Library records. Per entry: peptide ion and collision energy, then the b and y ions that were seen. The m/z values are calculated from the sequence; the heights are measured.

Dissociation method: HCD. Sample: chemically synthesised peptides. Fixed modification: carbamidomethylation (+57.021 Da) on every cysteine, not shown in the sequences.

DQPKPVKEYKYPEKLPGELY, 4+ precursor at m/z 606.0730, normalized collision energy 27
182.081	100	y1
244.093	41	b2
295.165	23	y2
461.753	1	b8^2
523.282	4	y9^2
543.285	2	b9^2
578.282	6	y5
586.310	2	y14^3
604.814	2	y10^2
607.332	11	b10^2
615.337	4	b15^3
647.688	2	b16^3
651.684	4	y16^3
665.362	3	b6
688.864	14	b11^2
694.382	4	y17^3
709.709	90	b18^3
726.733	49	y18^3
747.404	87	b19^3
750.393	2	y12^2
801.912	3	b13^2
814.914	3	y13^2
878.961	2	y14^2
922.499	9	b8
977.022	15	y16^2
1045.556	5	y9
1064.060	2	b18^2

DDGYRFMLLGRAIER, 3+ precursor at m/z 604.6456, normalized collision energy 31
175.119	100	y1
231.061	15	b2
288.083	15	b3
443.182	38	b7^2
464.290	8	y8^2
488.283	31	y4
529.811	23	y9^2
603.345	69	y10^2
662.827	15	b11^2
791.438	23	y13^2
819.409	62	b14^2
885.356	15	b7
998.440	15	b8

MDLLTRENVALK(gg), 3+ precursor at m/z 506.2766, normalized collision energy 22
247.075	68	b2
261.156	84	y1
360.159	32	b3
374.240	51	y2
445.277	47	y3
472.270	10	y7^2
473.243	13	b4
522.793	73	y8^2
536.776	41	b9^2
572.295	26	b10^2
579.336	71	y9^2
628.837	10	b11^2
635.878	95	y10^2
693.391	100	y11^2
973.477	15	b8
1072.546	4	b9
1143.583	10	b10

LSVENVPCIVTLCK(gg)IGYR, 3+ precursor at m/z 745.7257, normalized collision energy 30
175.119	7	y1
201.123	20	b2
300.192	2	b3
338.182	5	y2
395.204	21	y3
429.234	5	b4
455.732	3	y6^2
508.288	11	y4
512.274	3	y7^2
543.277	3	b5
562.798	3	y8^2
612.332	2	y9^2
642.346	12	b6
668.874	1	y10^2
739.398	1	b7
748.889	5	y11^2
750.426	10	y5
797.416	100	y12^2
846.950	9	y13^2
899.429	5	b8
903.971	2	y14^2
910.456	28	y6
968.493	3	y15^2
1012.513	3	b9
1018.027	1	y16^2
1023.540	16	y7
1061.543	2	y17^2
1111.582	1	b10
1124.588	38	y8
1223.656	20	y9
1336.741	7	y10
1496.771	2	y11
1593.824	14	y12

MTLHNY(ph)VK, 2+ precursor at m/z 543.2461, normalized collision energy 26
147.113	50	y1
233.095	33	b2
246.181	6	y2
370.660	41	y5^2
420.659	12	b6^2
427.202	100	y6^2
477.726	68	y7^2
483.238	19	b4
489.211	7	y3
597.281	6	b5
603.254	52	y4
740.313	86	y5
840.311	22	b6
853.397	47	y6
939.379	50	b7
954.444	24	y7

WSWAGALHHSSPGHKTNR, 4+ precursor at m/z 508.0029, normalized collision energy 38
175.119	73	y1
259.656	7	y4^2
274.119	53	b2
289.162	7	y2
328.185	37	y5^2
374.192	23	y10^3
390.210	77	y3
405.222	73	y7^2
419.878	20	y11^3
448.738	7	y8^2
492.254	33	y9^2
500.259	7	y14^3
518.305	100	y4
523.938	43	y15^3
560.784	67	y10^2
629.313	40	y11^2
655.363	27	y5
712.385	30	y6
721.374	7	y13^2
749.885	33	y14^2
756.350	7	b14^2
772.378	7	b7
785.403	53	y15^2
809.438	73	y7
896.470	47	y8
983.502	90	y9
1120.561	63	y10
1257.620	7	y11

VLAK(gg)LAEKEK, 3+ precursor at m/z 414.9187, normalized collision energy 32
147.113	19	y1
213.160	19	b2
276.155	10	y2
284.197	2	b3
404.250	22	y3
480.280	32	y7^2
515.798	73	y8^2
533.293	21	y4
572.340	37	y9^2
604.330	61	y5
717.414	100	y6
959.552	13	y7
1030.589	10	y8

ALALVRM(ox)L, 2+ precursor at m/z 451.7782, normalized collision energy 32
132.102	12	y1
185.128	77	b2
256.166	27	b3
279.137	3	y2
324.199	2	y5^2
369.250	3	b4
435.238	15	y3
534.307	51	y4
647.391	42	y5
718.428	100	y6
831.512	3	y7

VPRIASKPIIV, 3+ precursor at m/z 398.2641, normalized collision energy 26
118.086	23	y1
197.128	2	b2
231.170	7	y2
353.230	2	b3
376.742	2	b7^2
425.269	5	b8^2
441.307	3	y4
466.314	4	b4
481.811	32	b9^2
498.832	2	y9^2
537.351	3	b5
538.353	16	b10^2
547.358	100	y10^2
624.383	4	b6
656.434	2	y6
752.478	15	b7

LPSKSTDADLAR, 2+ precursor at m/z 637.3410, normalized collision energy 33
175.119	9	y1
211.144	13	b2
246.156	2	y2
298.176	5	b3
359.240	22	y3
426.271	6	b4
474.267	3	y4
488.757	23	y9^2
513.303	2	b5
514.767	1	b10^2
532.273	19	y10^2
545.304	19	y5
580.799	100	y11^2
660.331	9	y6
729.378	2	b7
761.379	19	y7
848.411	64	y8
915.442	3	b9
976.506	12	y9
1063.538	35	y10
1160.591	6	y11

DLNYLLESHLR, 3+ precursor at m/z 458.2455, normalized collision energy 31
175.119	13	y1
213.135	4	y3^2
229.118	21	b2
256.651	4	y4^2
288.203	12	y2
321.172	6	y5^2
343.161	6	b3
377.714	23	y6^2
425.262	17	y3
434.256	19	y7^2
512.294	50	y4
515.788	10	y8^2
572.809	10	y9^2
641.337	67	y5
754.421	100	y6
867.505	54	y7
1030.568	2	y8

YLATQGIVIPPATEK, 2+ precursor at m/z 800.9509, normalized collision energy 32
277.155	16	b2
348.192	6	b3
377.203	3	y3
448.240	1	y4
449.239	2	b4
545.293	7	y5
634.320	2	b6
642.346	100	y6
719.419	1	y14^2
747.404	1	b7
755.430	13	y7
846.472	2	b8
854.498	11	y8
967.582	3	y9
1024.604	12	y10
1152.662	2	y11
1253.710	2	y12
1324.747	2	y13